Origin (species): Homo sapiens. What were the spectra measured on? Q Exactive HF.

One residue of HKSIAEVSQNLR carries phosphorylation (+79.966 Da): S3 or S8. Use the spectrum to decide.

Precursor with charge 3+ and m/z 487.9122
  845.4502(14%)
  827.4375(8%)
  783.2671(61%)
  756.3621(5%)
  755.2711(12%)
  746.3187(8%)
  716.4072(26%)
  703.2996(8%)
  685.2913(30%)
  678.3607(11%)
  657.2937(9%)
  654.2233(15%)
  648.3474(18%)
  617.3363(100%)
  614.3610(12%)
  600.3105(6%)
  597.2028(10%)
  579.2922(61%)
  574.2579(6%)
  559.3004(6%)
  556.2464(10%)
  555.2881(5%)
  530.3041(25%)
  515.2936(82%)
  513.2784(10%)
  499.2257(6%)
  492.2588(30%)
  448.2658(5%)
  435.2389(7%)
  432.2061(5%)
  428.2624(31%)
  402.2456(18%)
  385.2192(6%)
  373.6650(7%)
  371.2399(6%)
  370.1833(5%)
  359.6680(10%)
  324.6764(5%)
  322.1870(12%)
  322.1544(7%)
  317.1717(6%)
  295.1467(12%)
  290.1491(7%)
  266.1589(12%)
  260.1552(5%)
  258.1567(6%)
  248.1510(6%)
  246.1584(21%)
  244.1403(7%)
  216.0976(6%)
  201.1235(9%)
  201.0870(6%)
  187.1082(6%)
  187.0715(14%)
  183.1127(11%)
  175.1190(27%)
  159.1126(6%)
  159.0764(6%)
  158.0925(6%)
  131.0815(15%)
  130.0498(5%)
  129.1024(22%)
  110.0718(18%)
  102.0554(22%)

Take y9^2+ at 515.2936, y5 at 617.3363 and y6 at 716.4072: this evidence fits S3 and not S8. The location is S3: HKS(ph)IAEVSQNLR.

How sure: 99%
What each peak is: 175.1190 = y1; 402.2456 = y3; 530.3041 = y4; 617.3363 = y5; 716.4072 = y6; 845.4502 = y7; 515.2936 = y9^2+; 266.1589 = b2; 746.3187 = b6; 373.6650 = b6^2+; 158.0925 = y1-NH3; 385.2192 = y3-NH3; 513.2784 = y4-NH3; 600.3105 = y5-NH3; 827.4375 = y7-H2O; 248.1510 = b2-H2O; 448.2658 = b4-H3PO4; 260.1552 = b5-H3PO4^2+; 648.3474 = b6-H3PO4; 324.6764 = b6-H3PO4^2+; 159.1126 = int(VS-CO); 187.1082 = int(VS); 201.0870 = int(AE); 216.0976 = int(SQ); 102.0554 = E immonium; 110.0718 = H immonium